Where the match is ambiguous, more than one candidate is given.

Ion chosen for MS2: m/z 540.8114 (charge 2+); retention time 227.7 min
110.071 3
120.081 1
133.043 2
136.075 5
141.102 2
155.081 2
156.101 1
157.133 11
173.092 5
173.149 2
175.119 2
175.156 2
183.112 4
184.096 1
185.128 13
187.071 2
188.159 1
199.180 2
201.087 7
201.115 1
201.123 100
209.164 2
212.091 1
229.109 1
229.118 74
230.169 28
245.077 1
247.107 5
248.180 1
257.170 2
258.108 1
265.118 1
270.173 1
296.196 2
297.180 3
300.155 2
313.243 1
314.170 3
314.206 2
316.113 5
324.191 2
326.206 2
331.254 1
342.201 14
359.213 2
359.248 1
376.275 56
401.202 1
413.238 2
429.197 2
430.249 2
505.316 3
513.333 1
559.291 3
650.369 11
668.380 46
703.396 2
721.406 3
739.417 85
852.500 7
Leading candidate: DLIAEYK[TMT6plex] (confidence 90%)
Calculated monoisotopic mass: 1079.6066 Da
Precursor mass error: +1.6 ppm
Bond coverage: 4 of 6
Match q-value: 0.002
Stretches of unproven order: D1-L2, E5-Y6
Annotation: 376.275: y1, 668.380: y3, 739.417: y4, 852.500: y5, 229.118: b2, 342.201: b3, 413.238: b4, 359.248: y1-NH3, 650.369: y3-H2O, 721.406: y4-H2O, 324.191: b3-H2O, 201.123: a2, 314.206: a3, 157.133: int IA-CO, 173.092: int AE-CO, 185.128: int IA, 201.087: int AE, 314.170: int IAE, 136.075: immonium Y, 230.169: tag ion

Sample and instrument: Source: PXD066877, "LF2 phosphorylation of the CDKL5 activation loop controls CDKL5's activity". Species sampled: Chlamydomonas reinhardtii. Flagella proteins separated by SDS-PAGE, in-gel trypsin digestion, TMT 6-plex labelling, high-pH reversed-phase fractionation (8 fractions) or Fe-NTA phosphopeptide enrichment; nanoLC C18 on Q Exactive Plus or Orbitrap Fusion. Recorded for this sample: method: TMT 6-plex, Q Exactive Plus. Proteolytic enzyme: trypsin. Acquired with HCD fragmentation.